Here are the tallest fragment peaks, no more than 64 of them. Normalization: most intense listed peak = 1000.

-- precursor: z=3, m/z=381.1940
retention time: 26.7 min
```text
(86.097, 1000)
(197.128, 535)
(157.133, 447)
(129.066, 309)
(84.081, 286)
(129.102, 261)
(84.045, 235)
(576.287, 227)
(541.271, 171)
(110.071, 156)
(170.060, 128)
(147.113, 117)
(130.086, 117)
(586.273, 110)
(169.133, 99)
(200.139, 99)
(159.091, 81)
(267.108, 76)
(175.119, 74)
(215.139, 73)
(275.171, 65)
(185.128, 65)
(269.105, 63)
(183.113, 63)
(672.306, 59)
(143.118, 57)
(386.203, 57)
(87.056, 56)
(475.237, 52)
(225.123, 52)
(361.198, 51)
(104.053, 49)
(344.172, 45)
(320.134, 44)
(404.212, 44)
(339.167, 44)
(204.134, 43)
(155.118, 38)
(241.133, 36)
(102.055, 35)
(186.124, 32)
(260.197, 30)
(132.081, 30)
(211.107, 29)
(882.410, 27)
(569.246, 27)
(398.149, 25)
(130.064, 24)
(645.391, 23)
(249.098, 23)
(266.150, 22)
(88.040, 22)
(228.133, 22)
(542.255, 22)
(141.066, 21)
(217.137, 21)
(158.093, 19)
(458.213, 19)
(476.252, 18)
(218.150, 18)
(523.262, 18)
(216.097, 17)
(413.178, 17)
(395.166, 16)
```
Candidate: EINLMHEAGK, probability 99%
Calculated monoisotopic mass: 1140.5597 Da
Error: +0.4 ppm
Bond coverage: 6 of 9
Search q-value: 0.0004
Protein match: Methionine aminopeptidase (map, A0A0B6AT76)
Protein's organism: Priestia megaterium
Observed mass: 1140.560 Da
Peak identities:
- 84.045: immonium E-H2O
- 84.081: immonium K-NH3
- 86.097: immonium L/I
- 87.056: immonium N
- 102.055: a1
- 104.053: immonium M
- 110.071: immonium H
- 129.102: y1-H2O
- 130.086: y1-NH3
- 147.113: y1
- 186.124: y2-H2O
- 204.134: y2
- 215.139: a2
- 225.123: b2-H2O
- 275.171: y3
- 339.167: b3-H2O
- 386.203: y4-H2O
- 395.166: int. HEAG
- 398.149: int. MHE
- 404.212: y4
- 523.262: y5-H2O
- 541.271: y5
- 672.306: y6
- 882.410: y8-NH3

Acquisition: The sample was sourced from Priestia megaterium NBRC 15308 = ATCC 14581. Sample conditions: strain: NBRC 15308 (ATCC 14581). The peptides result from digestion with trypsin. Instrument: Q Exactive.